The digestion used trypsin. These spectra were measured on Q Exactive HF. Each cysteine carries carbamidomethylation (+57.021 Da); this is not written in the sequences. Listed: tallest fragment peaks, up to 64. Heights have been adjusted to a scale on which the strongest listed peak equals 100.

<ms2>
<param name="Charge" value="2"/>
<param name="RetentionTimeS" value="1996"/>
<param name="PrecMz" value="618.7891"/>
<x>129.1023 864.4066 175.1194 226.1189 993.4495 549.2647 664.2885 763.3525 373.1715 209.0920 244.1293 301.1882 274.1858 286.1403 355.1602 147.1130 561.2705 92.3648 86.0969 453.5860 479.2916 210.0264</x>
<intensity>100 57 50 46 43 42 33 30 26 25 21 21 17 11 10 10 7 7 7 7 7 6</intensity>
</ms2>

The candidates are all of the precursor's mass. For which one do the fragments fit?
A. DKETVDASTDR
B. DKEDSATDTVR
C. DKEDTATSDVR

DKETVDASTDR, listed as A. Looking at matched b and y ions, we get 9 for A, 7 for B and 7 for C.

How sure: near certain
Peak assignments: {"y1": 175.1194, "b2-H2O": 226.1189, "b2": 244.1293, "internal-VDA": 286.1403, "b3-H2O": 355.1602, "b3": 373.1715, "y5": 549.2647, "y10++": 561.2705, "y6": 664.2885, "y7": 763.3525, "y8": 864.4066, "y9": 993.4495}